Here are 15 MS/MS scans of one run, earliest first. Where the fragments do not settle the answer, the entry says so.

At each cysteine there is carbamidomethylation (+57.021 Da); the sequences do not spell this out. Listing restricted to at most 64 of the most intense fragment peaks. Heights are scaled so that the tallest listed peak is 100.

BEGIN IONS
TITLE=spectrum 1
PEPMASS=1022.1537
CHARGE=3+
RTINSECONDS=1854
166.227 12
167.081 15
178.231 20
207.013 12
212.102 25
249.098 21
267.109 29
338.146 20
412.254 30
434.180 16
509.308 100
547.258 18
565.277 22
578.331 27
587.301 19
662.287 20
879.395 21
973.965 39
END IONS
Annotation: 412.254 y4, 509.308 y5 +P, 267.109 b2 +EH, 338.146 b3 +A, 565.277 b5 +NI, 879.395 b8 +DAQ, 578.331 y6-H3PO4, 249.098 b2-H2O, 434.180 b4-H2O, 547.258 b5-H2O, 662.287 b6-H2O, 212.102 int. PN, 587.301 int. PSTTIS
Ranked matches:
  EHANIDAQSGSQAPNPSTTISPGKS(ph)PPPAK - 0.40
  EHANIDAQSGSQAPNPSTTIS(ph)PGKSPPPAK - 0.10
  anything else - 0.50

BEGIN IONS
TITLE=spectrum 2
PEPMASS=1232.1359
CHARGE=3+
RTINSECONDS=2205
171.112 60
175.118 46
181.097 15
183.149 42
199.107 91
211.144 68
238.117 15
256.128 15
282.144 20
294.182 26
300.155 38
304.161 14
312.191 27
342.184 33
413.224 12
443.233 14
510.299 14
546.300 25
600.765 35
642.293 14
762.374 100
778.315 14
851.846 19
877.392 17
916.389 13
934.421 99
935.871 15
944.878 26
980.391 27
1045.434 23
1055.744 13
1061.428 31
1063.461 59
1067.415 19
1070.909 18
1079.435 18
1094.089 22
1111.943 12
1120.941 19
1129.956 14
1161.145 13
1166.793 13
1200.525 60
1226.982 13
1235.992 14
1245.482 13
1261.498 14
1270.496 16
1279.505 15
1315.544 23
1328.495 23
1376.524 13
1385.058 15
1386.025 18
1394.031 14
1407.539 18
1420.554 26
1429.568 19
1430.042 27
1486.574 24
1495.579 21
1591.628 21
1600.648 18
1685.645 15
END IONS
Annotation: 175.118 y1 +R, 304.161 y2 +E, 546.300 y4 +NK, 762.374 y6 +SE, 877.392 y7 +D, 934.421 y8 +G, 1063.461 y9 +E, 1200.525 y10 +H, 600.765 y10^2, 1315.544 y11 +D, 851.846 y14^2 +EEE, 944.878 y16^2 +GE, 980.391 y17^2 +A, 199.107 b2 +TP, 300.155 b3 +T, 778.315 y13-H2O^2, 1685.645 y14-NH3, 935.871 y16-H2O^2, 1079.435 y19-H3PO4^2, 1129.956 y20-H3PO4^2, 1328.495 y23-H3PO4^2, 181.097 b2-H2O, 282.144 b3-H2O, 171.112 a2, 183.149 int. PL-CO, 211.144 int. PL, 294.182 int. TPL-H2O, 312.191 int. TPL, 342.184 int. PLM, 413.224 int. PLMA, 443.233 int. TPLM, 642.293 int. PLMAND
Ranked matches:
  TPTPLMANDS(ph)TETS(ph)EAGEEEEDHEGDSENKER - 0.55
  TPTPLMANDST(ph)ETS(ph)EAGEEEEDHEGDSENKER - 0.25
  TPTPLMANDS(ph)TET(ph)SEAGEEEEDHEGDSENKER - 0.10

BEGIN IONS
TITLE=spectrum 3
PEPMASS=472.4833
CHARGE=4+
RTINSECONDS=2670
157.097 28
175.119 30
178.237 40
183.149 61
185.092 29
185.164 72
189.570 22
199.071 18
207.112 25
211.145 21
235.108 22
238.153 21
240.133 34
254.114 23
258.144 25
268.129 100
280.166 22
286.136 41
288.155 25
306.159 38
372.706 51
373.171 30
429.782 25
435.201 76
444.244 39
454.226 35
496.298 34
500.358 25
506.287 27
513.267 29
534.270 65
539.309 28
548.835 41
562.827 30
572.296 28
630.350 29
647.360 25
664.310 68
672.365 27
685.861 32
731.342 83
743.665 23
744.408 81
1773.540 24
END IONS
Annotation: 175.119 y1 +R, 306.159 y2 +M, 435.201 y3 +E, 534.270 y4 +V, 647.360 y5 +I, 744.408 y6 +P, 372.706 y6^2, 685.861 y12-H3PO4^2
Ranked matches:
  AAYLKDGS(ph)KEPIVEMR - 0.85
  AAY(ph)LKDGSKEPIVEMR - 0.05

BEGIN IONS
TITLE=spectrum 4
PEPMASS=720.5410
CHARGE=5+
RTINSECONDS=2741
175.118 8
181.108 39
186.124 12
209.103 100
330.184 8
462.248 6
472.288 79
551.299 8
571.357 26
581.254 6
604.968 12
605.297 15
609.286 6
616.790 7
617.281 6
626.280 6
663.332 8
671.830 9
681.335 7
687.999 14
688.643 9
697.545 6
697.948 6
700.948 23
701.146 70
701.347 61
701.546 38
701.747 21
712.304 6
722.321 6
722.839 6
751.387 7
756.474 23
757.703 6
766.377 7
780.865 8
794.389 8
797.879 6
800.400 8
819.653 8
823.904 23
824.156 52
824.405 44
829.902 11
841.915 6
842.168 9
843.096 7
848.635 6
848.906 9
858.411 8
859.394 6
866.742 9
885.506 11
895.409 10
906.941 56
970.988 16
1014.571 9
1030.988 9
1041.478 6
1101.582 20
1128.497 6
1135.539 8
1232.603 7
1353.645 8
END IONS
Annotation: 175.118 y1 +R, 472.288 y4 +PLS, 571.357 y5 +V, 756.474 y7 +GK, 885.506 y8 +E, 1014.571 y9 +E, 1101.582 y10 +S, 551.299 y10^2, 829.902 y15^2, 858.411 y16^2 +G, 906.941 y17^2 +P, 604.968 y17^3, 970.988 y18^2 +K, 843.096 y23^3, 209.103 b2 +HA, 462.248 b5 +PGV, 330.184 b7-H3PO4^2, 616.790 b12-H3PO4^2, 780.865 b15-H3PO4^2, 181.108 a2, 700.948 prec-H3PO4^5, 186.124 int. GK, 581.254 int. PGPEEA, 605.297 y17^3 iso1, 701.146 prec-H3PO4^5 iso1, 701.347 prec-H3PO4^5 iso2, 701.546 prec-H3PO4^5 iso3
Ranked matches:
  HAPGVS(ph)KEDAEEQTVKPGPEEAMSEEGKVPLSR - 0.95

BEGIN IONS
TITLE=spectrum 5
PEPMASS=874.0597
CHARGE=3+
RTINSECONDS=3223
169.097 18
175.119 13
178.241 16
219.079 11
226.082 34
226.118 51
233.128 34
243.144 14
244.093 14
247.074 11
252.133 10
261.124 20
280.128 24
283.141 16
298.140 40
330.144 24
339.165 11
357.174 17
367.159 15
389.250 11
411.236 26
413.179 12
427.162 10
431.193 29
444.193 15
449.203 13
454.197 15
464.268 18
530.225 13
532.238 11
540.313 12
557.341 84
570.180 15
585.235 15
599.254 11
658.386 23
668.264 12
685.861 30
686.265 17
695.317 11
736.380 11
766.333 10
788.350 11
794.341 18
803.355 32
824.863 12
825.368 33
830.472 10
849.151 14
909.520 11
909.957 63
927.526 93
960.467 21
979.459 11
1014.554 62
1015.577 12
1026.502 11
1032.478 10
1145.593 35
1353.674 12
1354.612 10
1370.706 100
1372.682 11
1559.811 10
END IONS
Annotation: 389.250 y3 +NKK, 557.341 y5 +PA, 658.386 y6 +T, 830.472 y8 +AT, 927.526 y9 +P, 464.268 y9^2, 1014.554 y10 +S, 1145.593 y11 +M, 1370.706 y13 +PQ, 685.861 y13^2, 736.380 y14^2 +T, 909.957 y17^2 +PYS, 960.467 y18^2 +T, 570.180 b5, 540.313 y5-NH3, 909.520 y9-H2O, 1353.674 y13-NH3, 244.093 b3-H3PO4, 357.174 b4-H3PO4, 169.097 int. PA, 219.079 int. MS, 226.118 int. PQ, 233.128 int. PY-CO, 243.144 int. NK, 247.074 int. DM, 261.124 int. PY, 283.141 int. PAN, 411.236 int. PANK, 444.193 int. PQMS, 449.203 int. TPYS
Ranked matches:
  SS(ph)SLDMTPYSTPQMSPATTPANKK - 0.35
  SSS(ph)LDMTPYSTPQMSPATTPANKK - 0.30
  S(ph)SSLDMTPYSTPQMSPATTPANKK - 0.30

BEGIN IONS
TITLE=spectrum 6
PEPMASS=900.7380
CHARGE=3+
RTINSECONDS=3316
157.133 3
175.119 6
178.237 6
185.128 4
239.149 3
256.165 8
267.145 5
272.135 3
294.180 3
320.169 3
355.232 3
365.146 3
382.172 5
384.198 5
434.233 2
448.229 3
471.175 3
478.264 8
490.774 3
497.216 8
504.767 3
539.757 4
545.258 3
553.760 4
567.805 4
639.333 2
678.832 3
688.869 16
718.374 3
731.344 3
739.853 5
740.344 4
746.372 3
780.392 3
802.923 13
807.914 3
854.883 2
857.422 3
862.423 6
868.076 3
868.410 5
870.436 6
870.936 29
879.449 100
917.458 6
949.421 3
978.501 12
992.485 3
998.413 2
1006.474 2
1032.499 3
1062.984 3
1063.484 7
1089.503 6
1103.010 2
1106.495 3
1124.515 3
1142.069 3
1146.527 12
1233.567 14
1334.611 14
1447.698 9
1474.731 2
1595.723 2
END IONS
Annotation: 294.180 y2 +FK, 478.264 y4 +PS, 1124.515 y9, 497.216 b7^2, 1106.495 b8 +L, 553.760 b8^2, 998.413 b15^2, 639.333 b5-H3PO4, 320.169 b5-H3PO4^2, 384.198 b6-H3PO4^2, 448.229 b7-H3PO4^2, 1089.503 b8-NH3, 504.767 b8-H3PO4^2, 739.853 b12-H3PO4^2, 949.421 b15-H3PO4^2, 1062.984 b17-H3PO4^2, 868.076 prec-H3PO4^3, 868.410 prec-H3PO4^3 iso1, 1063.484 b17-H3PO4^2 iso1
Ranked matches:
  ERRQS(ph)QQLPEEDCMQLNPSFK - 0.90
Likely interfering peptide: AIAVLTSGGDAQGMNAAVR, charge 2, m/z 901.47; its peaks: 175.119 y1, 185.128 b2, 256.165 b3, 355.232 b4, 917.458 y9, 1146.527 y12, 1233.567 y13, 1334.611 y14, 1447.698 y15

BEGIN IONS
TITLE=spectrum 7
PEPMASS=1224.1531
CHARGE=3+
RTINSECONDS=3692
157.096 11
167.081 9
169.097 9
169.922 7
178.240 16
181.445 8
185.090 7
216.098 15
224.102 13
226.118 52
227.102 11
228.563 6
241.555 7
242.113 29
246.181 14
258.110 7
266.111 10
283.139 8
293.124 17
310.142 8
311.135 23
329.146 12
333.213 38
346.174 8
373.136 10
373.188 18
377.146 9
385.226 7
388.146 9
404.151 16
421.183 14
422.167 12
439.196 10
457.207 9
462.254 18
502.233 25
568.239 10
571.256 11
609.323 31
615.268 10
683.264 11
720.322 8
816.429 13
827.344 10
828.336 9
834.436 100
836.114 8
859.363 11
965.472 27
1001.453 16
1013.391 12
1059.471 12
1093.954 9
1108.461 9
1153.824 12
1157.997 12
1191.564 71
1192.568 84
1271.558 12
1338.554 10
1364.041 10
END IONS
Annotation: 246.181 y2 +VK, 333.213 y3 +S, 462.254 y4 +E, 609.323 y5 +F, 834.436 y7 +PQ, 965.472 y8 +M, 1191.564 y10 +PE, 242.113 b3 +GPS, 329.146 b4 +S, 457.207 b5 +Q, 816.429 y7-H2O, 224.102 b3-H2O, 311.135 b4-H2O, 439.196 b5-H2O, 568.239 b6-H2O, 683.264 b7-H2O, 1013.391 b11-H2O, 157.096 int. PS-CO, 167.081 int. PS-H2O, 185.090 int. PS, 216.098 int. SQ, 226.118 int. PQ, 227.102 int. PE, 258.110 int. QE, 373.136 int. QED, 373.188 int. PQF, 1192.568 y10 iso1
Ranked matches:
  GPSSQEDESGGLEDS(ph)PDRGACST(ph)PEMPQFESVK - 0.30
  GPSSQEDES(ph)GGLEDS(ph)PDRGACSTPEMPQFESVK - 0.15
  GPSSQEDESGGLEDS(ph)PDRGACS(ph)TPEMPQFESVK - 0.15
  GPSSQEDES(ph)GGLEDSPDRGACST(ph)PEMPQFESVK - 0.10
  anything else - 0.30

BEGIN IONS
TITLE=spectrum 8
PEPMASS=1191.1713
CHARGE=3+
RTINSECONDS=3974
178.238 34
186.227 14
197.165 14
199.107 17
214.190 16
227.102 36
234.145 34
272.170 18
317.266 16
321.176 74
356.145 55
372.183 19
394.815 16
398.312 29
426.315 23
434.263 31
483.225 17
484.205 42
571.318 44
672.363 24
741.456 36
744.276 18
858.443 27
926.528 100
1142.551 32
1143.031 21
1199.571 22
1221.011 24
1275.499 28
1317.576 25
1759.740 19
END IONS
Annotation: 234.145 y2 +SK, 321.176 y3 +S, 434.263 y4 +L, 571.318 y5 +H, 672.363 y6 +T, 858.443 y7 +W, 1317.576 y12, 426.315 b4, 741.456 b7 +ESV, 926.528 b9 +GQ, 214.190 a2, 398.312 a4, 199.107 int. PE-CO, 227.102 int. PE, 356.145 int. PEE, 484.205 int. QPEE
Ranked matches:
  KIALESVGQPEEQMESGNCS(ph)GGDDDWTHLSSK - 0.45
  KIALESVGQPEEQMES(ph)GNCSGGDDDWTHLSSK - 0.40

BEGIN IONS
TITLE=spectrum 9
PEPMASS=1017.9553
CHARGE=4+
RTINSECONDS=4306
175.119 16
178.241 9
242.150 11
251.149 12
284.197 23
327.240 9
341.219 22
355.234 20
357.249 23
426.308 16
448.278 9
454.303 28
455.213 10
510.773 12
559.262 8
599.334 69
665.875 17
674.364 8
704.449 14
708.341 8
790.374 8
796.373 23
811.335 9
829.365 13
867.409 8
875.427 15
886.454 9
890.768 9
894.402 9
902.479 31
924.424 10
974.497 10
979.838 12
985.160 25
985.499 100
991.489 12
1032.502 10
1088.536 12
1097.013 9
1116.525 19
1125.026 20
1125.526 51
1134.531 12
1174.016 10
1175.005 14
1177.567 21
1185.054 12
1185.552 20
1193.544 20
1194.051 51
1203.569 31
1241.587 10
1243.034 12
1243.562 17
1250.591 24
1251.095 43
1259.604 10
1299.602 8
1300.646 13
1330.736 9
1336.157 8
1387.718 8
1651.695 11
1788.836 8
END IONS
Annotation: 357.249 y3 +PLK, 1330.736 y12, 665.875 y12^2, 886.454 y16^2, 1032.502 y28^3
Ranked matches:
  T(ph)PSELHNDNFS(ph)LSTIAEGSHPNDDPSAPHKIQDPLK - 0.10
  T(ph)PSELHNDNFSLS(ph)TIAEGSHPNDDPSAPHKIQDPLK - 0.05
  TPSELHNDNFS(ph)LSTIAEGS(ph)HPNDDPSAPHKIQDPLK - 0.05
  T(ph)PSELHNDNFSLSTIAEGS(ph)HPNDDPSAPHKIQDPLK - 0.05
  anything else - 0.75

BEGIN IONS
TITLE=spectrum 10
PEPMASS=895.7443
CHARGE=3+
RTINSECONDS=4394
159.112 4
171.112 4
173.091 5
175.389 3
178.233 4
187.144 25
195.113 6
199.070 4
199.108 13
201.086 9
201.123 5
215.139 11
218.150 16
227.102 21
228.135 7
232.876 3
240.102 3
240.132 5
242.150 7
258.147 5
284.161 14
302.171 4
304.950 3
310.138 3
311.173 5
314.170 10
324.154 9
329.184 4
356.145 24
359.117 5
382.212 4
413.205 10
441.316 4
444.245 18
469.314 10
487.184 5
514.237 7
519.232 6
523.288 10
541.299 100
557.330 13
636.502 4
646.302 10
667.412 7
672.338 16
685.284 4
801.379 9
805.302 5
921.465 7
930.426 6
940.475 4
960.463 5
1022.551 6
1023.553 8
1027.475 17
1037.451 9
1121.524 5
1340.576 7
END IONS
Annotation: 218.150 y2 +AK, 557.330 y5 +PEL, 1037.451 y9, 519.232 y9^2, 469.314 b4, 667.412 b6 +PT, 1022.551 b9 +PEE, 201.123 y2-NH3, 441.316 a4
Ranked matches:
  KLQVPTPEEMSNLT(ph)PESS(ph)PELAK - 0.60
  KLQVPTPEEMSNLT(ph)PES(ph)SPELAK - 0.20
  KLQVPTPEEMS(ph)NLTPESS(ph)PELAK - 0.05
  anything else - 0.15

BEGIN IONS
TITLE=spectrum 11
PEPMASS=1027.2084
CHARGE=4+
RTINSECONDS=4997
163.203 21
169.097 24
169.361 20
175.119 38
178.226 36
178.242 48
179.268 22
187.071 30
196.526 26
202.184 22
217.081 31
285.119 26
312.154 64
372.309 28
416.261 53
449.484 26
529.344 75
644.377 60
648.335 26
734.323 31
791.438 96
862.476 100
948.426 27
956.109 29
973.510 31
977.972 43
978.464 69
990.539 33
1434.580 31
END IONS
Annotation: 175.119 y1 +R, 416.261 y4 +GAL, 529.344 y5 +I, 644.377 y6 +D, 791.438 y7 +F, 862.476 y8 +A, 990.539 y9 +Q, 217.081 b2 +DT, 973.510 y9-NH3, 312.154 b3-H2O, 734.323 b12-H2O^2, 187.071 int. EG
Ranked matches:
  DTLMTS(ph)KEDIRDNVIHYDDEGGGEEDTQAFDIGALR - 0.35
  DTLMT(ph)SKEDIRDNVIHYDDEGGGEEDTQAFDIGALR - 0.15
  anything else - 0.50

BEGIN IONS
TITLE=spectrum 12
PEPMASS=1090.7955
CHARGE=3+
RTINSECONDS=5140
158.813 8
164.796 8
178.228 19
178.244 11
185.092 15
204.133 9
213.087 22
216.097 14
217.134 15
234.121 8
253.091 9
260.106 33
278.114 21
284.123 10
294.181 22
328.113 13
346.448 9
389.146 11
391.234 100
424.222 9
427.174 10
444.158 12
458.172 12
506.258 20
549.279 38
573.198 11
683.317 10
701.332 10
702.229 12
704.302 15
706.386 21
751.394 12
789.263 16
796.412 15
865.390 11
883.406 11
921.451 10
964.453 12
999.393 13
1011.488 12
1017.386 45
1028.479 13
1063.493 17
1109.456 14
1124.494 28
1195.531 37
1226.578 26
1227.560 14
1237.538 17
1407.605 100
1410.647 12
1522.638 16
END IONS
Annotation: 294.181 y2 +FK, 391.234 y3 +P, 506.258 y4 +D, 706.386 y6 +SL, 964.453 y8 +EE, 1124.494 y9 +C, 1195.531 y10 +A, 1407.605 y12 +PD, 704.302 y12^2, 1522.638 y13 +D, 260.106 b2 +MQ, 389.146 b3 +E, 1109.456 b9, 1237.538 b10 +Q, 458.172 b4-H3PO4, 683.317 b6-H3PO4, 796.412 b7-H3PO4, 1011.488 b9-H3PO4, 1226.578 b11-H3PO4, 883.406 b15-H3PO4^2, 185.092 int. DP-CO, 213.087 int. DP, 216.097 int. SQ, 278.114 int. YN, 284.123 int. PDA, 328.113 int. DPD, 444.158 int. PDAC, 573.198 int. PDACE
Ranked matches:
  MQES(ph)PKLSQQSYNFDPDACEESLDPFK - 0.90
  MQESPKLS(ph)QQSYNFDPDACEESLDPFK - 0.10

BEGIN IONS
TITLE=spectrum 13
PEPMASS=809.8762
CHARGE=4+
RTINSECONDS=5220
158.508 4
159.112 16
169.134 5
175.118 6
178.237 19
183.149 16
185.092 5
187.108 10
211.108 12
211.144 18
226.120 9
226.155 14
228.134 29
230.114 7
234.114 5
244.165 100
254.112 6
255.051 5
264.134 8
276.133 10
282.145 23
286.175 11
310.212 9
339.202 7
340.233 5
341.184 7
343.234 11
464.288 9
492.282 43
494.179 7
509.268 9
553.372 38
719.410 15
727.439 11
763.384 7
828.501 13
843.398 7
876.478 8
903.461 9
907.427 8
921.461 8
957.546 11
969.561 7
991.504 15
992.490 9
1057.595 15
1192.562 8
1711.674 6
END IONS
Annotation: 244.165 y2 +PK, 343.234 y3 +V, 553.372 y5 +PI, 828.501 y7 +FQ, 1057.595 y9 +TQ, 228.134 b2 +VQ, 509.268 b5 +PPS, 719.410 b7 +PL, 226.155 y2-H2O, 211.108 b2-NH3, 264.134 int. PPS-H2O, 282.145 int. PPS, 310.212 int. PIV, 339.202 int. QPI, 492.282 int. PPSPL
Ranked matches:
  VQPPSPLPSSIDSNS(ph)S(ph)PEEATQFQPIVPK - 0.15
  VQPPSPLPSS(ph)IDSNSS(ph)PEEATQFQPIVPK - 0.15
  VQPPSPLPSSIDS(ph)NSS(ph)PEEATQFQPIVPK - 0.15
  VQPPSPLPS(ph)SIDSNSS(ph)PEEATQFQPIVPK - 0.15
  anything else - 0.40

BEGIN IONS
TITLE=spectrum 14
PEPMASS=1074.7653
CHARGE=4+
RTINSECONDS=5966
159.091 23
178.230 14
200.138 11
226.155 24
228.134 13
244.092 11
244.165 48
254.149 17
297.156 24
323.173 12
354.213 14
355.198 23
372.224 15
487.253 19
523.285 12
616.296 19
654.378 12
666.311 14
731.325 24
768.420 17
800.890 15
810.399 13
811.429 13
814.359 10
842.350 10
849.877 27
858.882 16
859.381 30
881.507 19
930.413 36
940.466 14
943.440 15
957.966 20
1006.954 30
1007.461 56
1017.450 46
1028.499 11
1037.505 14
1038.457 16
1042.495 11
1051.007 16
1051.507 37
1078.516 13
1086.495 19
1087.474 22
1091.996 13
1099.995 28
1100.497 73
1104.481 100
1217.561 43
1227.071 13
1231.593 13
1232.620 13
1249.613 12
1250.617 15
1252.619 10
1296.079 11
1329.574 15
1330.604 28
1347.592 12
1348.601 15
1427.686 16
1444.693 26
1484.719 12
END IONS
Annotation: 244.165 y2 +PK, 372.224 y3 +Q, 487.253 y4 +D, 616.296 y5 +E, 731.325 y6 +D, 859.381 y7 +Q, 930.413 y8 +A, 1017.450 y9 +S, 1104.481 y10 +S, 1217.561 y11 +L, 1444.693 y13 +NL, 1038.457 b8, 1347.592 b11 +HAT, 858.882 b15^2, 1006.954 b18^2 +PAQ, 1099.995 b19^2 +W, 226.155 y2-H2O, 355.198 y3-NH3, 842.350 y7-NH3, 1427.686 y13-NH3, 354.213 b3-NH3, 811.429 b7-H3PO4, 940.466 b8-H3PO4, 1249.613 b11-H3PO4, 1329.574 b11-H2O, 814.359 b14-H2O^2, 849.877 b15-H2O^2, 957.966 b18-H3PO4^2, 1051.007 b19-H3PO4^2, 200.138 int. IN-CO, 228.134 int. IN, 244.092 int. QD, 254.149 int. PGV, 297.156 int. PAQ, 159.091 Imm-W, 1007.461 b18^2 iso1, 1051.507 b19-H3PO4^2 iso1, 1250.617 b11-H3PO4 iso1, 1348.601 b11 iso1
Ranked matches:
  LRTES(ph)IEEHATPNSAPAQWPGVSSLINLLSSAQDEDQPK - 0.65
  LRT(ph)ESIEEHATPNSAPAQWPGVSSLINLLSSAQDEDQPK - 0.20

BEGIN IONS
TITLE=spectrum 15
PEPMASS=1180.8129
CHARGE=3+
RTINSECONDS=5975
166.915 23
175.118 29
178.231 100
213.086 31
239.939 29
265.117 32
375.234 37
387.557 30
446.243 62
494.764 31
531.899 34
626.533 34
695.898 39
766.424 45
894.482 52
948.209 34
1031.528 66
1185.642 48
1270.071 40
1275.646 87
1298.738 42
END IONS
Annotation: 175.118 y1 +R, 375.234 y3 +TV, 766.424 y6 +LYD, 894.482 y7 +Q, 1031.528 y8 +H, 1275.646 y10 +PF, 265.117 a2
Ranked matches:
  YEEGESEAES(ph)ITSFMDVS(ph)NPFHQLYDTVR - 0.10
  YEEGES(ph)EAESITSFMDVS(ph)NPFHQLYDTVR - 0.05
  YEEGES(ph)EAES(ph)ITSFMDVSNPFHQLYDTVR - 0.05
  YEEGESEAES(ph)ITS(ph)FMDVSNPFHQLYDTVR - 0.05
  anything else - 0.75

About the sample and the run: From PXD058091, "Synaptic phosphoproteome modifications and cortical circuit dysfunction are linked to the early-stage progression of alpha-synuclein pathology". The biological source of the sample is Mus musculus. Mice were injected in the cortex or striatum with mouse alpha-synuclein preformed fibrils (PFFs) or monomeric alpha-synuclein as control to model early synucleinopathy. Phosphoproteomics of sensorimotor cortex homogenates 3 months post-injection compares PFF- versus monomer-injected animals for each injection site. Sample conditions: strain: C57; material: sensorimotor cortex homogenate; treatment: alpha-synuclein preformed fibrils; time: 3 months post-injection; extract: phosphopeptide enrichment (PolyMAC). Protease: trypsin. Fragmentation was carried out by HCD, with Orbitrap Fusion Lumos as the instrument.